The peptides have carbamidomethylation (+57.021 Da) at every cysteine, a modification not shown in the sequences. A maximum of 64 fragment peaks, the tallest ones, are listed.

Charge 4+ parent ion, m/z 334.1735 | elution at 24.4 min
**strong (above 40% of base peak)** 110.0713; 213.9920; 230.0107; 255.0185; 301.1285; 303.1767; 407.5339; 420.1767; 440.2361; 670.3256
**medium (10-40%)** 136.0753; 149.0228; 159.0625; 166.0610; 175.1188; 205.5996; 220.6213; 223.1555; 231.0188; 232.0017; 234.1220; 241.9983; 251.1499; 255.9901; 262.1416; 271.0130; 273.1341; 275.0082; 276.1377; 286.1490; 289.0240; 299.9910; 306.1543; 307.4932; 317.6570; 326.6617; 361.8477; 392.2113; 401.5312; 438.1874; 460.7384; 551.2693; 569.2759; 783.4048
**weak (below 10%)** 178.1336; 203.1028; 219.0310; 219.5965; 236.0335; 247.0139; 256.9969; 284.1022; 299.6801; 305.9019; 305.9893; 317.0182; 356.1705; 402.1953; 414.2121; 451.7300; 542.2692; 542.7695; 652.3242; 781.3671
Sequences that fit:
  LHYHLTEHQR [very strong]
Chemical formula: C59H88N20O16 | Calculated monoisotopic mass: 1332.6687 Da | Intensity explained: 55% | Source protein: Zinc finger protein 546 (ZNF546, Q86UE3) | Organism: Homo sapiens | Observed mass: 1332.665 Da | Order not shown by the fragments: none
Peak labels:
immonium H 110.0713
y9+++ 407.5339
internal HY 301.1285
y2 303.1767
y5 670.3256
y3 440.2361
y4 569.2759
b2 251.1499
internal HYH 438.1874
y3++ 220.6213
internal HY-CO 273.1341
y7++ 460.7384
y7+++ 307.4932
y1 175.1188
y6 783.4048
immonium Y 136.0753
y6++ 392.2113
a2 223.1555
y5-H2O++ 326.6617
y8+++ 361.8477
b4 551.2693
y2-NH3 286.1490
b4++ 276.1377
b3 414.2121
y9++++ 305.9019
y8++ M+1 542.7695
y8++ 542.2692
y7-H2O++ 451.7300

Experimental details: The sample was obtained from Homo sapiens. Proteolytic enzyme: trypsin. Peptide fragmentation: HCD.